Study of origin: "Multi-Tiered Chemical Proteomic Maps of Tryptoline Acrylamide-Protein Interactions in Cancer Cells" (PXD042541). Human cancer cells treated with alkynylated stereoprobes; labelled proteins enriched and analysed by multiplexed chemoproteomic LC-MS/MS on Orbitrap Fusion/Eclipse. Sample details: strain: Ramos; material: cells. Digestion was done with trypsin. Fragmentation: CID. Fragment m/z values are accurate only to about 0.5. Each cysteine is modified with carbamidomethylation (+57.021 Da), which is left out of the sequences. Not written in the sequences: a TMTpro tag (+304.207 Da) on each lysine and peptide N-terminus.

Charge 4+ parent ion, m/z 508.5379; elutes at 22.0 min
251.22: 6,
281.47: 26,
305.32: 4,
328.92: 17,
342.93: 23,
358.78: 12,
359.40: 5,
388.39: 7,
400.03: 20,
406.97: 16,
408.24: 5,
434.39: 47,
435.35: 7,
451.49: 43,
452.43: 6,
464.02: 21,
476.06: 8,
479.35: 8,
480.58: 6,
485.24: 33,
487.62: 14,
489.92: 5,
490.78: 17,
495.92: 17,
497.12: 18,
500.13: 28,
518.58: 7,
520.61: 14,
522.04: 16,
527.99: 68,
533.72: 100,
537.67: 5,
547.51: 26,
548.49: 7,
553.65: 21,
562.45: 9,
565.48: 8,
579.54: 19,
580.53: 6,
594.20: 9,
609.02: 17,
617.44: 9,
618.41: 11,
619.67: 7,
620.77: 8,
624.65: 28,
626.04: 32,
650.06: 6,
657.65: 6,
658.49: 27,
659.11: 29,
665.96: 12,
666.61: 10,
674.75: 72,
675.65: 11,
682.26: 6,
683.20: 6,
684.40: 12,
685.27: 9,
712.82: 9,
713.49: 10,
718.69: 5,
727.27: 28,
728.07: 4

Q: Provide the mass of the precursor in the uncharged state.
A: Take the m/z, subtract 1.00728, multiply what remains by 4, and you get 2030.122 Da.

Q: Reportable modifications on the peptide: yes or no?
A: None.

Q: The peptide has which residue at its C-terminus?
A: Lysine [K].

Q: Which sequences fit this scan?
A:
#1 ELHNQLFEHQK	99%

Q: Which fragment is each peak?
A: 342.93 b3 2+, 400.03 b4 2+, 434.39 b1, 435.35 b1 iso1, 451.49 y1, 452.43 y1 iso1, 464.02 b5 2+, 485.24 b9 3+, 497.12 y5 2+, 520.61 b6 2+, 527.99 b10 3+, 533.72 y10 3+, 547.51 b2, 548.49 b2 iso1, 553.65 y6 2+, 579.54 y2, 580.53 y2 iso1, 594.20 b7 2+, 617.44 y7 2+, 658.49 b8 2+, 674.75 y8 2+, 684.40 b3, 727.27 b9 2+

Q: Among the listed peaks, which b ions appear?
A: b1, b2, b3, b4, b5, b6, b7, b8, b9 and b10.

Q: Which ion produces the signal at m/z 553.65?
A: The peak at m/z 553.65 belongs to y6 2+, i.e. the last 6 residues (LFEHQK), charge 2+.

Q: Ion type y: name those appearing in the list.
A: y1, y2, y5, y6, y7, y8 and y10.